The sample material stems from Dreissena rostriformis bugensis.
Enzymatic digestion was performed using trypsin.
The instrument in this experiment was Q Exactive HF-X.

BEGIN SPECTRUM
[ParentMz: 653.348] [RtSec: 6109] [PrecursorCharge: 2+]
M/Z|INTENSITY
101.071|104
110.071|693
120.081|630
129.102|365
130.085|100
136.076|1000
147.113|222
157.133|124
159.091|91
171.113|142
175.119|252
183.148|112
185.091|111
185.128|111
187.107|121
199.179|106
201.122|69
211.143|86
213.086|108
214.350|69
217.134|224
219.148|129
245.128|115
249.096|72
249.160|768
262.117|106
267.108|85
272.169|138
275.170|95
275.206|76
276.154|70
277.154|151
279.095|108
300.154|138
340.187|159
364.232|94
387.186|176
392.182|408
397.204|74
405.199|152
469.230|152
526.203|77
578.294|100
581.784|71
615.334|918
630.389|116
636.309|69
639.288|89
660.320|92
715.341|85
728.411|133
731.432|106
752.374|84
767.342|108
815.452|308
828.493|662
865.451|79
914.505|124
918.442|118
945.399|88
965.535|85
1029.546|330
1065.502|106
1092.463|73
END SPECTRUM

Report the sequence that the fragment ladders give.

In neutral form, the 2+ precursor at m/z 653.348 has a mass of 1304.681 Da.

For the y series, read from the C-terminus and start from water plus a proton (19.018):
y1 147.113: +128.095 = K
y2 276.154: +129.041 = E
y3 405.199: +129.045 = E
y5 615.334: +210.135 = a mass that would fit L/I + P
y6 728.411: +113.077 = L/I
y7 815.452: +87.041 = S
y9 1029.546: +214.094 = a mass that would fit D + V
From the end of the y ladder to the whole peptide (MH+): 276.14 = a mass that would fit L/I + Y

Series: b; read from: N-terminus; start: a proton (1.007):
b2 277.154: +276.147 = a mass that would fit L/I + Y
b3 392.182: +115.028 = D

The complement of y 815.452 lies 99.06 from b 392.182: V

That gives [gap 276.147]DVSL[gap 210.135]EEK; these steps do not settle the rest. I and L are not distinguished.

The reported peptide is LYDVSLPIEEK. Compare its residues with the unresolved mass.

- LY: calculated 276.147, observed 276.147
- PI: calculated 210.137, observed 210.135
Total: 1304.686 Da calculated, 1304.681 Da from the precursor.

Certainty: high, 99%
What each peak is:
| m/z | ion |
|---|---|
| 136.08 | imm Y |
| 615.33 | y5 |
| 249.16 | a2 |
| 392.18 | b3 |
| 129.10 | y1-H2O |
| 1029.55 | y9 |
| 815.45 | y7 |
| 147.11 | y1 |
| 387.19 | y3-H2O |
| 340.19 | int. PIE |
| 405.20 | y3 |
| 469.23 | int. PIEE |
| 277.15 | b2 |
| 728.41 | y6 |
| 187.11 | int. VS |
| 183.15 | int. LP-CO |
| 279.10 | int. YD |
| 130.09 | y1-NH3 |
| 211.14 | int. LP |
| 276.15 | y2 |
| 201.12 | int. SL |